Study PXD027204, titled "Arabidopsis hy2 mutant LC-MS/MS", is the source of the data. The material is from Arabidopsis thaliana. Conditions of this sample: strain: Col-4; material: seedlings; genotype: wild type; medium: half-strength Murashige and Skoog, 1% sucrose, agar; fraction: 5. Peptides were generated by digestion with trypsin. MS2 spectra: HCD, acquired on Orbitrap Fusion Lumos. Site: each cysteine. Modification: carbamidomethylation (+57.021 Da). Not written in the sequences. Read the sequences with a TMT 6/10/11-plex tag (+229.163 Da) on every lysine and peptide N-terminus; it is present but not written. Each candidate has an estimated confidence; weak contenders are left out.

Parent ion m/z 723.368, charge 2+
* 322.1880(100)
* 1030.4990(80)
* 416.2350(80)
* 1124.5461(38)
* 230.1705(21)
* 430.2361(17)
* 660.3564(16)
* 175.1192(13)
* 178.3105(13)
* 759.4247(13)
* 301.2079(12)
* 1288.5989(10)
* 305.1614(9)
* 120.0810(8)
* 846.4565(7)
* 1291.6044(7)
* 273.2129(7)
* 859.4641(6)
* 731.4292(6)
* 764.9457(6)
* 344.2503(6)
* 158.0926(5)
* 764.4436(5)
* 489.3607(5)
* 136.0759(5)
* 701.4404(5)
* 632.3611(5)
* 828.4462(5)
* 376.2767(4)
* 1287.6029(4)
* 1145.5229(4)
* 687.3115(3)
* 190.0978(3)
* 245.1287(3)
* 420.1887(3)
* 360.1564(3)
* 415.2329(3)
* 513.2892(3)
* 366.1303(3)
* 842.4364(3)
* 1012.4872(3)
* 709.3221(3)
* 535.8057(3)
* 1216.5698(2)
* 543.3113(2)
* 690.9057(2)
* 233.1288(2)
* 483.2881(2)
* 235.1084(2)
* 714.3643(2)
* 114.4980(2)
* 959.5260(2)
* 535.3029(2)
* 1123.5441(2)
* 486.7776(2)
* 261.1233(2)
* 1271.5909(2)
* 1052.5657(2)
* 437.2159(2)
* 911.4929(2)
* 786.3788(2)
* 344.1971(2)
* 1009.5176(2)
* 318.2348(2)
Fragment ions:
| m/z | ion |
|---|---|
| 120.0810 | imm(F) |
| 136.0759 | imm(Y) |
| 158.0926 | y1-NH3 |
| 175.1192 | y1 |
| 230.1705 | cleaved tag |
| 245.1287 | int(PF) |
| 273.2129 | a1 |
| 301.2079 | b1 |
| 305.1614 | y2-NH3 |
| 322.1880 | y2 |
| 344.1971 | int(PFV) |
| 360.1564 | int(DPF) |
| 366.1303 | int(SYD) |
| 416.2350 | b2 |
| 420.1887 | y3-NH3 |
| 437.2159 | y3 |
| 513.2892 | b3 |
| 632.3611 | a4 |
| 660.3564 | b4 |
| 687.3115 | y5 |
| 709.3221 | int(PFVSYD) |
| 714.3643 | prec-H2O++ |
| 731.4292 | a5 |
| 759.4247 | b5 |
| 786.3788 | y6 |
| 828.4462 | b6-H2O |
| 846.4565 | b6 |
| 1009.5176 | b7 |
| 1012.4872 | y8-H2O |
| 1030.4990 | y8 |
| 1124.5461 | b8 |
| 1145.5229 | y9 |
Putative peptide: ADPFVSYDFR
Confidence: confident
Lower-ranked matches: -
Modified residues: only the fixed ones
Calculated monoisotopic mass: 1444.7190 Da
Cleavages seen: 9 of 9